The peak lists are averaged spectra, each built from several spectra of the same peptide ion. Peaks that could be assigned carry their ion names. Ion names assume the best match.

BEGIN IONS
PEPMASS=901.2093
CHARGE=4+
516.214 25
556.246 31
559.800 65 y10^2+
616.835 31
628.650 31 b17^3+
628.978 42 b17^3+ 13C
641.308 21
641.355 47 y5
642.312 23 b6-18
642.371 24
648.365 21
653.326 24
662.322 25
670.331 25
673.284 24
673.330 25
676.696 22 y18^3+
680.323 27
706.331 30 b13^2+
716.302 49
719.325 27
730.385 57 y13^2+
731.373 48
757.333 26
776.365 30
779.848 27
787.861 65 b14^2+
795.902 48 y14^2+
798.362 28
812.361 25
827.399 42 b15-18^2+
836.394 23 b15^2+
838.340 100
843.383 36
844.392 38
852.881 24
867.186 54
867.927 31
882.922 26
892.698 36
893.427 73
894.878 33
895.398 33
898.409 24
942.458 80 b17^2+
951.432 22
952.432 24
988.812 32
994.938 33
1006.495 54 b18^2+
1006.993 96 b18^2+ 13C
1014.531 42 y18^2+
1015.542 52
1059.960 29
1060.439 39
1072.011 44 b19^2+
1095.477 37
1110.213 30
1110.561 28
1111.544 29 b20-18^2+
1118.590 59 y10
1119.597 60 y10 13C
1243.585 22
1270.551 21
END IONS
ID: HHGLSQLETHGDVYPLVQMPMLPSGVHPQQLR
Posterior probability: 90%
Modifications: none; Chemical formula: C159H249N47O45S2; Calculated monoisotopic mass: 3600.8082 Da; Order not fixed by the main ion series: H1-V13, L16-V17, P20-L22, P23-H27, P28-R32

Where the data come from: Material from Zea mays was analysed. Precursors were fragmented using CID.